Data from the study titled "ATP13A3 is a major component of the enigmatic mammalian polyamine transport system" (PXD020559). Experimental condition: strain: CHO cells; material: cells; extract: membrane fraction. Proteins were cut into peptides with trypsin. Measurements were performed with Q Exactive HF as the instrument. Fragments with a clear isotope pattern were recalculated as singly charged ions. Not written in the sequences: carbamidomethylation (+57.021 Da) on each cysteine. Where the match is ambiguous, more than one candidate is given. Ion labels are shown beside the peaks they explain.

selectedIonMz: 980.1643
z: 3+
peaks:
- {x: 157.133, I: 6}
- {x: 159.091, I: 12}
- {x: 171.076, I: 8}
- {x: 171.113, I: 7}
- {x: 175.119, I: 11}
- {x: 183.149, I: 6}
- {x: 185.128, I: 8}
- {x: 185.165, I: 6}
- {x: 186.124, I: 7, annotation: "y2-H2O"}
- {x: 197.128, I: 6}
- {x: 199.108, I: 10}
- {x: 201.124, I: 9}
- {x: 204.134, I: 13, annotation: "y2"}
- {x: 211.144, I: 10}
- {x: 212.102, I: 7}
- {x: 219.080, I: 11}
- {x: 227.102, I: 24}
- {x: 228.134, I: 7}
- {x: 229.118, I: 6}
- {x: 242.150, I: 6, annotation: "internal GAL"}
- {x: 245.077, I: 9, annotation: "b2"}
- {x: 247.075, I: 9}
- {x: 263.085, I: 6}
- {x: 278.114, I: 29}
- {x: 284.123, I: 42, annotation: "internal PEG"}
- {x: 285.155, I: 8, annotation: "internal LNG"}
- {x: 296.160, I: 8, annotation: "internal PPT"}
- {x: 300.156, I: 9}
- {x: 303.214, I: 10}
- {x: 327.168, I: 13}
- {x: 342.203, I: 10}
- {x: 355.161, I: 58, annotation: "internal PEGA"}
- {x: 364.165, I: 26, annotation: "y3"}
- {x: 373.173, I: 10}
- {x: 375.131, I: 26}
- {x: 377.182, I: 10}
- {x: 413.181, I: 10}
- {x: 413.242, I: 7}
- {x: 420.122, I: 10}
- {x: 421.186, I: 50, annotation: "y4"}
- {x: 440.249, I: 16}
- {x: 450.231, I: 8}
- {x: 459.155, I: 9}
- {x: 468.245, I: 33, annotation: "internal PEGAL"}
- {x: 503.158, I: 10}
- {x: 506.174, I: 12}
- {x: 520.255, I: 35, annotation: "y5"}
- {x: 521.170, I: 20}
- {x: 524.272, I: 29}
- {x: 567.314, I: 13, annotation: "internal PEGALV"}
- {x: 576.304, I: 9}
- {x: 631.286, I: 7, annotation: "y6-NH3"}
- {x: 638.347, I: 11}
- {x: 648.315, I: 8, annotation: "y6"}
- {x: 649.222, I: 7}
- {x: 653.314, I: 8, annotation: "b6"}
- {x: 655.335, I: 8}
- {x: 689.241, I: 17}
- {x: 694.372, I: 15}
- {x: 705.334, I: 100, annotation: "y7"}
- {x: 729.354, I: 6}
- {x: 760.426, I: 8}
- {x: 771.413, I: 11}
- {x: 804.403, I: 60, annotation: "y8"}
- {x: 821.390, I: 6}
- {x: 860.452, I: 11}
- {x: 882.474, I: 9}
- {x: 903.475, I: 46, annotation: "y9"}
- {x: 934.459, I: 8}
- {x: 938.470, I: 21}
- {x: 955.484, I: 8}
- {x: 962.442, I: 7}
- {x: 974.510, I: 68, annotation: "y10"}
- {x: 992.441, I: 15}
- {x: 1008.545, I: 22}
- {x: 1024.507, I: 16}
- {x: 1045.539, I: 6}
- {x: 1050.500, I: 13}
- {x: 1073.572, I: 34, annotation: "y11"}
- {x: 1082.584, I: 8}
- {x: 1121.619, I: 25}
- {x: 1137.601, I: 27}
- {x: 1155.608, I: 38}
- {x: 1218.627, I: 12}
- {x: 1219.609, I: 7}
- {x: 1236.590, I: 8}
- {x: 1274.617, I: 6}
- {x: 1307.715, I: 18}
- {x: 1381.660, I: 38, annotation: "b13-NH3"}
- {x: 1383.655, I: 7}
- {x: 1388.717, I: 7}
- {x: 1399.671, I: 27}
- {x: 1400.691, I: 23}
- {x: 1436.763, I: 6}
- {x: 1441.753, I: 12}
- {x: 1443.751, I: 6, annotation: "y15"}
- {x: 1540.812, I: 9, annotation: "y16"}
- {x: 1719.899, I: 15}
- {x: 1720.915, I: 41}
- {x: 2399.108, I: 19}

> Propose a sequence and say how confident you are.
DEPPTLNGINFSIPEGALVAVVGQVGCGK - probable, 90%

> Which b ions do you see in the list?
b2 and b6.

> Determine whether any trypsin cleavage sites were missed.
Missed cleavages: none.